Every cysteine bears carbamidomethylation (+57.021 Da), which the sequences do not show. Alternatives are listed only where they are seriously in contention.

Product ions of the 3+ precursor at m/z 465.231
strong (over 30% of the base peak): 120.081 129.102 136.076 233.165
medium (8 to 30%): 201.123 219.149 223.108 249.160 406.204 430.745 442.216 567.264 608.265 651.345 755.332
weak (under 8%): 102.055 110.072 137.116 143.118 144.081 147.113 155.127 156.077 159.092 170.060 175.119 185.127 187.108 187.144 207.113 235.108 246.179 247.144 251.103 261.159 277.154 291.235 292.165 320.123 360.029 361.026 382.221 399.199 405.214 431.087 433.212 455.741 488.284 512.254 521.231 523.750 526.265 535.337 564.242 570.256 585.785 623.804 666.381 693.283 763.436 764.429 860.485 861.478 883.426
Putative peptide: FLSYKFSN(+0.98)SGSR
Certainty: very high
Modifications: deamidation on N8
Elemental formula: C63H92N16O20
Monoisotopic mass: 1392.6674 Da
Precursor neutral mass: 1392.671 Da
Stretches of unproven order: S9-S11
Labelled peaks: 120.08 is imm(F), 136.08 is imm(Y), 175.12 is y(1), 201.12 is int. LS, 207.11 is int. FS-28, 223.11 is int. SY-28, 233.17 is a(2), 235.11 is int. FS, 251.10 is int. SY, 261.16 is b(2), 292.17 is int. YK, 406.20 is y(4), 433.21 is y(8)-18^2, 442.22 is y(8)^2, 521.23 is y(5), 523.75 is y(9)^2, 526.27 is int. SYKF, 567.26 is y(10)^2, 608.27 is y(6), 623.80 is y(11)^2, 755.33 is y(7), 883.43 is y(8)

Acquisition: The biological source of the sample is Homo sapiens. Sample details: material: prostate tissue (FFPE); method: Super-SILAC spike-in, Q Exactive; extract: whole cell protein extract, FASP, SAX fractionated. Protease for the digest: trypsin. Peptides were fragmented with HCD.